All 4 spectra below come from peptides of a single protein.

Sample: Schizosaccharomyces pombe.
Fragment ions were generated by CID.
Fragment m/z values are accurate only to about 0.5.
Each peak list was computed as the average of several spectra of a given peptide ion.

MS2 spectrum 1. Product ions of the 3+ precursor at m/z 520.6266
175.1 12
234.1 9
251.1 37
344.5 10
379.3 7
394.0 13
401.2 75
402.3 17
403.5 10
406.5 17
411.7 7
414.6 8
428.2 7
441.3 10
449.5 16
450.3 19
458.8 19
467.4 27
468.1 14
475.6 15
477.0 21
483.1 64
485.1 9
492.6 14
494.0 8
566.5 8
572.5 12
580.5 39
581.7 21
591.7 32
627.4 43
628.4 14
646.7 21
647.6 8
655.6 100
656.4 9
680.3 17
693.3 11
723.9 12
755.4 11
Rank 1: LHKPGGNTQLIPER (confident, 99%)
Fragment ions: 655.6 = y12²⁺, 401.2 = y3, 483.1 = y13³⁺, 627.4 = y5, 580.5 = b11²⁺, 251.1 = b2, 591.7 = y11²⁺, 467.4 = b9²⁺, 402.3 = y3 isotope, 628.4 = y5 isotope, 723.9 = y13²⁺, 175.1 = y1, 755.4 = y6, 693.3 = b13²⁺, 379.3 = b3

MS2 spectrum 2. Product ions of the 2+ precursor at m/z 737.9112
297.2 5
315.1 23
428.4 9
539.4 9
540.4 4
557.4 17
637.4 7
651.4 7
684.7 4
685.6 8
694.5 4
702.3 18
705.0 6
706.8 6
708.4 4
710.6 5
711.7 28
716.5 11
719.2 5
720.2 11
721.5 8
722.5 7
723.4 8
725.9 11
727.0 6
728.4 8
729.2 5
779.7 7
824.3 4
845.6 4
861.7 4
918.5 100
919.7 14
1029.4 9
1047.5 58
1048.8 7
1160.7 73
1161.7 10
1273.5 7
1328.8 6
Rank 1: NSIIEPGIYDLIK (confident, 99%)
Fragment ions: 918.5 = y8, 1160.7 = y10, 1047.5 = y9, 315.1 = b3, 557.4 = b5, 1161.7 = y10 isotope, 428.4 = b4, 539.4 = b5-H2O, 651.4 = y5, 1328.8 = b12, 297.2 = b3-H2O, 824.3 = b8, 694.5 = b7-NH3

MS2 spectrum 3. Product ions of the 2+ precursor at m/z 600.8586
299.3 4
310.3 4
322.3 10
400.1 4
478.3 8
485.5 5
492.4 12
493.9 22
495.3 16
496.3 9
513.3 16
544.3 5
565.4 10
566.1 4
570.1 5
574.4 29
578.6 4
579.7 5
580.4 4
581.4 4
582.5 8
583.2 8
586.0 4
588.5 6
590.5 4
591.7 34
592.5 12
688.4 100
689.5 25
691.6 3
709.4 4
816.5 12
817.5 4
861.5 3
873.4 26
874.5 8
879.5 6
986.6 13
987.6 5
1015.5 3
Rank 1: LTLGQPVGLFR (confident, 99%)
Fragment ions: 688.4 = y6, 591.7 = parent-H2O²⁺, 574.4 = y5-NH3, 873.4 = y8, 689.5 = y6 isotope, 493.9 = y9²⁺, 495.3 = b5-H2O, 513.3 = b5, 986.6 = y9, 492.4 = y4, 816.5 = y7, 322.3 = y2, 874.5 = y8 isotope, 879.5 = b9, 544.3 = y10²⁺, 987.6 = y9 isotope, 310.3 = b3-H2O, 709.4 = b7, 817.5 = y7 isotope, 861.5 = b9-H2O

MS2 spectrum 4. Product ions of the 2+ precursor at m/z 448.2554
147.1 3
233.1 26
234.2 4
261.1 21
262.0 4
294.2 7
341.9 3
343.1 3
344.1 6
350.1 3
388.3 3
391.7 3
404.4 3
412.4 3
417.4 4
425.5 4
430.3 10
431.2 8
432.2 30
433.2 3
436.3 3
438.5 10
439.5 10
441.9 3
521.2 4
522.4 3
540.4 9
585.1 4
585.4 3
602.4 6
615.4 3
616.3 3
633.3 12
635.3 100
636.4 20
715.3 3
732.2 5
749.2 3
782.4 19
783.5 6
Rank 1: LFNNLFK (confident, 98%)
Fragment ions: 635.3 = y5, 233.1 = a2, 261.1 = b2, 636.4 = y5 isotope, 782.4 = y6, 439.5 = parent-H2O²⁺, 294.2 = y2, 783.5 = y6 isotope, 602.4 = b5, 521.2 = y4, 147.1 = y1, 585.4 = b5-NH3, 391.7 = y6²⁺

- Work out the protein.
  Probable glutamine--tRNA ligase (qrs1, Q9Y7Y8).

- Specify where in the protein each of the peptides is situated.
  LHKPGGNTQLIPER (238-251), LTLGQPVGLFR (639-649), LFNNLFK (706-712), NSIIEPGIYDLIK (738-750).

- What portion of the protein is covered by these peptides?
  The coverage comes to 45 of 811 residues, or 6%.